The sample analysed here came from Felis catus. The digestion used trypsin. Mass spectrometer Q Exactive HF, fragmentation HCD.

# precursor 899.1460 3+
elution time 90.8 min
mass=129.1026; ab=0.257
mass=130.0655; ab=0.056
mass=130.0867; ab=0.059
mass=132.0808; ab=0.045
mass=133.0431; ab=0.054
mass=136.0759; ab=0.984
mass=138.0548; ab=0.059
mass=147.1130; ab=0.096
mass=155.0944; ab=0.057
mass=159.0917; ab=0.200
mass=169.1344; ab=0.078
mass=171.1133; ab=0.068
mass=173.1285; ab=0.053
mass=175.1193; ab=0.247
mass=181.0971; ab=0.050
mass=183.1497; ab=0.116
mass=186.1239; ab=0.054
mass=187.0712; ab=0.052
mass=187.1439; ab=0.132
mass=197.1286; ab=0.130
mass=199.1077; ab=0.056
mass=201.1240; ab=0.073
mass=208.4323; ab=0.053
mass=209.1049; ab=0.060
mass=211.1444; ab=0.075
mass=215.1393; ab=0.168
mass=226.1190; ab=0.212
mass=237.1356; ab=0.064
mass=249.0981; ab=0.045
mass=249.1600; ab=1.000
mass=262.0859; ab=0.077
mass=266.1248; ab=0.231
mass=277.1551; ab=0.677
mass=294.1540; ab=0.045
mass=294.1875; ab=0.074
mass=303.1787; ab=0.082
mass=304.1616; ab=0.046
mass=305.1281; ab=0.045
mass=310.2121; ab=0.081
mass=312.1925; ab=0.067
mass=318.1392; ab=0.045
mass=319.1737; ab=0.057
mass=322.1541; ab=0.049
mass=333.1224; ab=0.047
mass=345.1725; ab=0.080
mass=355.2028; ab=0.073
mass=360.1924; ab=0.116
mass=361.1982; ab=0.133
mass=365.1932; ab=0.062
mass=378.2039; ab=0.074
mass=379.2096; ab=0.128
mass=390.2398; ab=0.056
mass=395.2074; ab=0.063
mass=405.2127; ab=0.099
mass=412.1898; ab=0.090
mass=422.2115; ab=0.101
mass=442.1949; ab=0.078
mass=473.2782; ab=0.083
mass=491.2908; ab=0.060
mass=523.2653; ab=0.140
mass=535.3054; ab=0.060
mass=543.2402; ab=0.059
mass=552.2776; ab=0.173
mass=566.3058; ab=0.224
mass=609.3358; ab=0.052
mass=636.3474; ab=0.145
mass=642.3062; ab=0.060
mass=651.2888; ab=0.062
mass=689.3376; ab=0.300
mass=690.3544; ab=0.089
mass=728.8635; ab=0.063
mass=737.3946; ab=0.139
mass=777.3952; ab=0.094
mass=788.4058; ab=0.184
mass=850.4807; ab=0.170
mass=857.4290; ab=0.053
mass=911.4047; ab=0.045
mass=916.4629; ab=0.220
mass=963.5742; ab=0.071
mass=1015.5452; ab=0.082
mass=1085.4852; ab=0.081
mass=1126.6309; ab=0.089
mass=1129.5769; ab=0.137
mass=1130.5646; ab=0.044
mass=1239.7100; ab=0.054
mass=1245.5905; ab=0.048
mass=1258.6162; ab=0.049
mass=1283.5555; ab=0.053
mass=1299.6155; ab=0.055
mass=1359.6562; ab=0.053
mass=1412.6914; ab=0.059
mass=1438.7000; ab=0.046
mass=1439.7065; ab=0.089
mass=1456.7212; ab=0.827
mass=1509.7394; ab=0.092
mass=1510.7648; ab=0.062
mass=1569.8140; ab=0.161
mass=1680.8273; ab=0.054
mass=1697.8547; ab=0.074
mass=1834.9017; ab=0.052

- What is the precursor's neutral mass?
  2694.416 Da. Working: subtract the proton mass 1.00728 from the m/z, then multiply by 3.

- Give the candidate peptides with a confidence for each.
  {"IYITLTGVHQIPTENVQVHFTER": 0.99}

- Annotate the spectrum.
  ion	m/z
y1+	175.1193
y2+	304.1616
y3+	405.2127
y4+	552.2776
y5+	689.3376
y5++	345.1725
y6+	788.4058
y7+	916.4629
y9+	1129.5769
y10+	1258.6162
y11+	1359.6562
y12+	1456.7212
y12++	728.8635
y13+	1569.8140
y14+	1697.8547
b2+	277.1551
b3+	390.2398
b4+	491.2908
b10+	1126.6309
b11+	1239.7100
y12-H2O+	1438.7000
y12-NH3+	1439.7065
y14-NH3+	1680.8273
b4-H2O+	473.2782
a2+	249.1600
internal-PT-CO	171.1133
internal-PT-H2O	181.0971
internal-IP-CO	183.1497
internal-IT-CO	187.1439
internal-IT-H2O	197.1286
internal-PT	199.1077
internal-IP	211.1444
internal-IT	215.1393
internal-VH	237.1356
internal-HQ	266.1248
internal-GVH	294.1540
internal-IPT	312.1925
internal-YIT-H2O	360.1924
internal-VHQ	365.1932
internal-YIT	378.2039
internal-HQI	379.2096
internal-TGVH	395.2074
internal-PTEN	442.1949
immonium Y	136.0759

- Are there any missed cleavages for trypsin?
  Missed sites: 0.

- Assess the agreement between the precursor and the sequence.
  We calculate m/z 899.1449, so the error is +1.2 ppm.